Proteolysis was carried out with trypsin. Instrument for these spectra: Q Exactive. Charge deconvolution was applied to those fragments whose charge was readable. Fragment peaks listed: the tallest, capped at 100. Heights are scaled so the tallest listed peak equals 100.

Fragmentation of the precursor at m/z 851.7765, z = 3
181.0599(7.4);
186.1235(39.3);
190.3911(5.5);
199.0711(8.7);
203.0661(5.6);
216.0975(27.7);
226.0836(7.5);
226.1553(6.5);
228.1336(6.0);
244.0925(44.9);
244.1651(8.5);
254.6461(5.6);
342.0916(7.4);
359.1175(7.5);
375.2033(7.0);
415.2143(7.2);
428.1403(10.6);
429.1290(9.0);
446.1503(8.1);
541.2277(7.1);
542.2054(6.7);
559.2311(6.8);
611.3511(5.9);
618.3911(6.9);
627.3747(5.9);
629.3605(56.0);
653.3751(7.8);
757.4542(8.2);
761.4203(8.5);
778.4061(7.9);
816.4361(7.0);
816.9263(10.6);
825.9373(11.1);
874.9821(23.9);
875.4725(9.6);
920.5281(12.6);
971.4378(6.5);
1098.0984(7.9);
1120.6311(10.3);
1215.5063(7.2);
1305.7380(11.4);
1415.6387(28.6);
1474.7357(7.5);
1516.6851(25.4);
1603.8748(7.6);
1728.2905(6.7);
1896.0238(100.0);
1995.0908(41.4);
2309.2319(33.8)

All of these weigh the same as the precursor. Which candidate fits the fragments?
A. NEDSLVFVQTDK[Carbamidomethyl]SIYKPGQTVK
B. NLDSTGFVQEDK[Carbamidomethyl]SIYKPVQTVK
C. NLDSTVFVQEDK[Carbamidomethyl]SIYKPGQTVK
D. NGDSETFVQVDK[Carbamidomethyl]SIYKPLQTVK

Candidate A: NEDSLVFVQTDK[Carbamidomethyl]SIYKPGQTVK. b and y ions that find a matching peak: 15 for A, 1 for B, 7 for C and 0 for D.

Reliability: 0.90
Identified fragments: 629.3605 y6, 757.4542 y7, 920.5281 y8, 1120.6311 y10, 1305.7380 y11, 653.3751 y11++, 761.4203 y13++, 874.9821 y15++, 1896.0238 y16, 1995.0908 y17, 1098.0984 y19++, 244.0925 b2, 359.1175 b3, 446.1503 b4, 559.2311 b5, 611.3511 y6-H2O, 816.4361 y14-H2O++, 816.9263 y14-NH3++, 226.0836 b2-H2O, 342.0916 b3-NH3, 428.1403 b4-H2O, 429.1290 b4-NH3, 541.2277 b5-H2O, 542.2054 b5-NH3, 216.0975 a2, 203.0661 int DS, 226.1553 int KP, 228.1336 int VQ, 375.2033 int FVQ, 415.2143 int DSLV